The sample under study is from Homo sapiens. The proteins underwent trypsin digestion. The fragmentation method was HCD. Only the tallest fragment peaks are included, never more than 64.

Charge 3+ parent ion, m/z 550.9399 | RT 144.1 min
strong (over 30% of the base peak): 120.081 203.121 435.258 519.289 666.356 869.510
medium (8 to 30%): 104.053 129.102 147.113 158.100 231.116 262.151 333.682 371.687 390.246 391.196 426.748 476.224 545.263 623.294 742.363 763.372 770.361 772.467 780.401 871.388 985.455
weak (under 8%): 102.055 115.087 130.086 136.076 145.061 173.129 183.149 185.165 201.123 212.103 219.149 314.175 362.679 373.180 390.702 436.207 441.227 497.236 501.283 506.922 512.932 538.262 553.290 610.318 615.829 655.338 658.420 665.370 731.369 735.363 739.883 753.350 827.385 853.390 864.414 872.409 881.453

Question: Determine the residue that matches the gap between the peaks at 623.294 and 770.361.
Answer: Gap 147.067: phenylalanine (F), residue mass 147.068.

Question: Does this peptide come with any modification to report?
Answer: Modifications to report: none.

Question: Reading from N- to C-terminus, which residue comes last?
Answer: K, lysine.

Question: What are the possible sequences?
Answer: DGFRFFTNFESRK (99%)

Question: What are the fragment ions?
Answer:
102.06	E immonium
120.08	F immonium
129.10	y1-H2O
130.09	y1-NH3
145.06	a2
147.11	y1
333.68	y5 2+
373.18	int ESR
390.25	y3
390.70	y6 2+
436.21	b7 2+
441.23	y7 2+
476.22	b4
501.28	y4-H2O
519.29	y4
545.26	precursor-NH3 3+
623.29	b5
666.36	y5
731.37	y11-NH3 2+
739.88	y11 2+
742.36	a6
763.37	y6-NH3
770.36	b6
780.40	y6
853.39	b7-H2O
864.41	y7-NH3
881.45	y7
985.46	b8

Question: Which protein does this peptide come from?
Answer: Pyridoxine-5'-phosphate oxidase (PNPO, Q9NVS9), residues 105 to 117.

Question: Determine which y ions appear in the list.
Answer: y1, y3, y4, y5, y6, y7 and y11.

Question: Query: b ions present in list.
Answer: b4, b5, b6, b7 and b8.